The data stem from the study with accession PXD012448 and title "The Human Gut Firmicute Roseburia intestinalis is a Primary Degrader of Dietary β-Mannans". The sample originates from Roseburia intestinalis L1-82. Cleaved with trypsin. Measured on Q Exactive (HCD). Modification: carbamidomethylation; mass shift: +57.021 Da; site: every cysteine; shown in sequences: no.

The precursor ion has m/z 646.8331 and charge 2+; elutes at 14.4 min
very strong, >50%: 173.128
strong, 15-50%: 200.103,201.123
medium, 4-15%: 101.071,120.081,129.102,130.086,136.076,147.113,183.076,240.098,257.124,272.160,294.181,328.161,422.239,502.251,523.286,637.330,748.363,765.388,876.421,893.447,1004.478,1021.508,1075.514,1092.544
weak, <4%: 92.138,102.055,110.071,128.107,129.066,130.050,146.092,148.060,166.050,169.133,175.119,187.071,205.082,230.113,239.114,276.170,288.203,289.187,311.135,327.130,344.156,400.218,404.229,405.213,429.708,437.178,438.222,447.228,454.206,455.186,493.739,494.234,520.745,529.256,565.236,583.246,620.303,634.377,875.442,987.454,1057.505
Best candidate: SIAQQQNTQFK
Est. probability: 0.99
Modifications: none; Molecular formula: C55H89N17O19; Error: -0.3 ppm; Explained intensity: 79%; Cleavages seen: 9 of 10; From protein: Acyl-CoA dehydrogenase, C-terminal domain protein (bcd, C7G575); Species: Roseburia intestinalis
Assigned peaks: y1 147.113 | y2 294.181 | y3 422.239 | y4 523.286 | y5 637.330 | y6 765.388 | y7 893.447 | y7^2 447.228 | y8 1021.508 | y9 1092.544 | b2 201.123 | b3 272.160 | b4 400.218 | y1-H2O 129.102 | y1-NH3 130.086 | y2-H2O 276.170 | y3-H2O 404.229 | y3-NH3 405.213 | y5-NH3 620.303 | y6-NH3 748.363 | y7-H2O 875.442 | y7-NH3 876.421 | y7-H2O^2 438.222 | y8-NH3 1004.478 | y8-H2O^2 502.251 | y9-NH3 1075.514 | a2 173.128 | int. AQ 200.103 | int. TQ 230.113 | int. QQ 257.124 | int. AQQ 328.161 | int. QNT 344.156 | immonium Q 101.071 | immonium F 120.081